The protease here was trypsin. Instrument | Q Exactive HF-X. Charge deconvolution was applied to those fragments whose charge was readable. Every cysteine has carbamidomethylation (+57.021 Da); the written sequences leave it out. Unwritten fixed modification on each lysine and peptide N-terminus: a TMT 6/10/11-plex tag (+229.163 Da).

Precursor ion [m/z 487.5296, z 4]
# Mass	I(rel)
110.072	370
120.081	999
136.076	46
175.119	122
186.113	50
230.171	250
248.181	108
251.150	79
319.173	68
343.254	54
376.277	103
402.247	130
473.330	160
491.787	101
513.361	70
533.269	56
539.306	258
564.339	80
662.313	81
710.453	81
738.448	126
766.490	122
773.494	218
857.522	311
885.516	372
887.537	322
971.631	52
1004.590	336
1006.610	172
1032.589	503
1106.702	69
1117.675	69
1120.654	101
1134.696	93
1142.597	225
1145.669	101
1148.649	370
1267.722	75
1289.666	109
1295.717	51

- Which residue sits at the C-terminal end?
  Arginine [R].

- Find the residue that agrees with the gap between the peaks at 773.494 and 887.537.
  A residue mass of 114.043, that of asparagine (N), matches the observed gap of 114.043.

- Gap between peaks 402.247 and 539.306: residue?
  Between the peaks lies a gap of 137.059, matching histidine (H), for which the residue mass is 137.059.

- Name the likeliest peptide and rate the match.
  {"AKDNFNFLHLNR": "99%"}

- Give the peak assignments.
  120.081 Imm-F, 110.072 Imm-H, 1148.649 b6, 887.537 b4, 539.306 y4, 230.171 cleaved tag, 773.494 b3, 402.247 y3, 175.119 y1, 1120.654 a6, 251.150 int(LH), 1267.722 a7, 1295.717 b7

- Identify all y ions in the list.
  y1, y3 and y4.

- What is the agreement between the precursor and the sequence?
  theoretical_mz=487.5296; error=0.0 ppm.